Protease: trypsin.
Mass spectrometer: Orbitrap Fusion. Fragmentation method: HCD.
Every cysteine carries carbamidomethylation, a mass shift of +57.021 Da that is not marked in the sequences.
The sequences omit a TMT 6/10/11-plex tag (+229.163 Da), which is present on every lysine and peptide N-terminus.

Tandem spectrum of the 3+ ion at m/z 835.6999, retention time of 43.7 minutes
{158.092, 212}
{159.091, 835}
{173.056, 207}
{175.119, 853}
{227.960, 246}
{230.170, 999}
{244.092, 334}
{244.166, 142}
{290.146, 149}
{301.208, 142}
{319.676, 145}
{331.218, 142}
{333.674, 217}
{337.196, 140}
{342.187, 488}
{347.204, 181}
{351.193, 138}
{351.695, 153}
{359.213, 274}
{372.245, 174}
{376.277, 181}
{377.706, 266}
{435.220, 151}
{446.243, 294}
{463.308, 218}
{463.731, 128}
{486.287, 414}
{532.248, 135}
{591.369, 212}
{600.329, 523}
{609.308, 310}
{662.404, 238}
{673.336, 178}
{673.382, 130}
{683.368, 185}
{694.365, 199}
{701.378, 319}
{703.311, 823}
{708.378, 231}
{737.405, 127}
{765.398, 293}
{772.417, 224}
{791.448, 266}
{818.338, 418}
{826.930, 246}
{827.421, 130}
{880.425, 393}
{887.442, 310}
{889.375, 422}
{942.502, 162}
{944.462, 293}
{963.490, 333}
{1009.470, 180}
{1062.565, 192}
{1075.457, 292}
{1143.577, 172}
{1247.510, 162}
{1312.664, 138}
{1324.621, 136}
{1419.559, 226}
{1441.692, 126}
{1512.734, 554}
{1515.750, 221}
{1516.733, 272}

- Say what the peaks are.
  - 175.119: y1 +R
- 290.146: y2 +D
- 532.248: y5 +GNA
- 703.311: y7 +GN
- 818.338: y8 +D
- 889.375: y9 +A
- 1075.457: y10 +W
- 1247.510: y12 +GD
- 1419.559: y14 +GD
- 301.208: b1 +A
- 372.245: b2 +A
- 486.287: b3 +N
- 600.329: b4 +N
- 701.378: b5 +T
- 772.417: b6 +A
- 887.442: b7 +D
- 944.462: b8 +G
- 158.092: y1-NH3
- 683.368: b5-H2O
- 673.382: a5
- 173.056: internal DG
- 244.092: internal ADG
- 159.091: imm. W
- 230.170: whole tag

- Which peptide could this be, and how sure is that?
  1. AANNTADGAAGDGDWADGNGNADR | 99%

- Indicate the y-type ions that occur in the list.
  y1, y2, y5, y7, y8, y9, y10, y12 and y14.

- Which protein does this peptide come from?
  Protein lingerer (lig, Q86S05), residues 141 to 164.

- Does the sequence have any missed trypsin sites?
  No missed cleavages.